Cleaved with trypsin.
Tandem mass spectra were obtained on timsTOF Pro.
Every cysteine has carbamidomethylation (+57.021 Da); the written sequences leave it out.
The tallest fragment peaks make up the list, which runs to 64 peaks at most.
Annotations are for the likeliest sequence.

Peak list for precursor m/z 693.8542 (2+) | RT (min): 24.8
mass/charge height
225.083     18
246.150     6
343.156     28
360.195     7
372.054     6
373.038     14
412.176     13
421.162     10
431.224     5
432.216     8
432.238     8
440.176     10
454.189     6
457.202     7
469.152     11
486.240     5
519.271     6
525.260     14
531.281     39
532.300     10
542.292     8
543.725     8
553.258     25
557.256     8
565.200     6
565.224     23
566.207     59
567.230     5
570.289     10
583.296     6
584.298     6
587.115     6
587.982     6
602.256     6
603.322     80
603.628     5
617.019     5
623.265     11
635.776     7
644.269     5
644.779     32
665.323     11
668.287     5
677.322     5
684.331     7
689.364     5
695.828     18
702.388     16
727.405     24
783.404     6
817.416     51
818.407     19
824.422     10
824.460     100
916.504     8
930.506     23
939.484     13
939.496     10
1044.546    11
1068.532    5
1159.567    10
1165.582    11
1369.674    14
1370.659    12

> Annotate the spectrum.
- y3 +NAR, 360.195
- y6 +ATA, 603.322
- y7 +V, 702.388
- y8 +D, 817.416
- y9 +I, 930.506
- y10 +N, 1044.546
- y11 +D, 1159.567
- b4, 343.156
- b5 +N, 457.202
- b6 +I, 570.289
- b5-NH3, 440.176
- b6-NH3, 553.258
- b7-NH3, 668.287
- a6, 542.292

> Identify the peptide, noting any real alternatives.
AGVDNIDVATANAR (confidence 0.99)

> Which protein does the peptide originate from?
Gluconate 2-dehydrogenase/glyoxylate reductase/hydroxypyruvate reductase (CCNA_03838, A0A0H3CE75), residues 80 to 93.

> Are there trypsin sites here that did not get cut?
No missed sites.

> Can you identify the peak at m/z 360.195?
The peak at m/z 360.195 is assigned to y3, which represents the last 3 residues (NAR), charge 1+.